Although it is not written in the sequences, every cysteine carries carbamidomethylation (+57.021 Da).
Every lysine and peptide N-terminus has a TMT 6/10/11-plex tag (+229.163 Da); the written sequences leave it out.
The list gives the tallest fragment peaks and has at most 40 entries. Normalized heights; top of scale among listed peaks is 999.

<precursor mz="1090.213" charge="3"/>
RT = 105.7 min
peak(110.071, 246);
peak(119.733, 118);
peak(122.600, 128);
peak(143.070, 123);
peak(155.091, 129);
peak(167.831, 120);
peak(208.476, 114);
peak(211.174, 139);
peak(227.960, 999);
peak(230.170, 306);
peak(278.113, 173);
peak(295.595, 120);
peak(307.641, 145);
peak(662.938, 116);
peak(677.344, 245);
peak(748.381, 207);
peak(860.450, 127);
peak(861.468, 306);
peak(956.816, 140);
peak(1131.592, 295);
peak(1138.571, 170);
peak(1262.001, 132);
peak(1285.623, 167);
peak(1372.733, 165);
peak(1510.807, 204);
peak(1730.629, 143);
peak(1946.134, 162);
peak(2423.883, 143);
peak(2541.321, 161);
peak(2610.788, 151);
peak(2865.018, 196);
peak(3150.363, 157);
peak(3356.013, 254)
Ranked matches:
1) QFGDAIYNFQSMQHQIATVATEIEAAR (90%)
Elemental formula: C141[13C]4H223N38[15N]O45S
Share of listed intensity explained: 34%
Backbone bonds with an ion: 8 of 26
Neutral mass: 3267.617 Da
Stretches of unproven order: Q1-D4, Y7-N8, Q10-H14, Q15-I16, A17-V19, A20-R27
Peaks accounted for: 230.170 cleaved tag | 861.468 b6 | 1131.592 y11 | 110.071 H immonium | 677.344 b4 | 748.381 b5 | 1138.571 b8 | 1285.623 b9 | 1372.733 y13 | 860.450 y8

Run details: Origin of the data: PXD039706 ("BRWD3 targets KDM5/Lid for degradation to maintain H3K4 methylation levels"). The biological source of the sample is Drosophila melanogaster. The study asks how the Cul4-DDB1 substrate receptor BRWD3 controls H3K4 methylation in Drosophila. Anti-HA immunoprecipitates from embryos expressing BRWD3-HA and from Oregon-R control embryos (three biological replicates each) were TMT-labelled, pooled and analysed together to find BRWD3 interactors. Experimental condition: material: embryos; time: 18-24 h after egg laying; extract: anti-HA immunoprecipitation; mixed conditions: BRWD3-HA IP and Oregon-R control IP, 3 replicates each. Digested with trypsin. Acquisition: HCD on Orbitrap Fusion.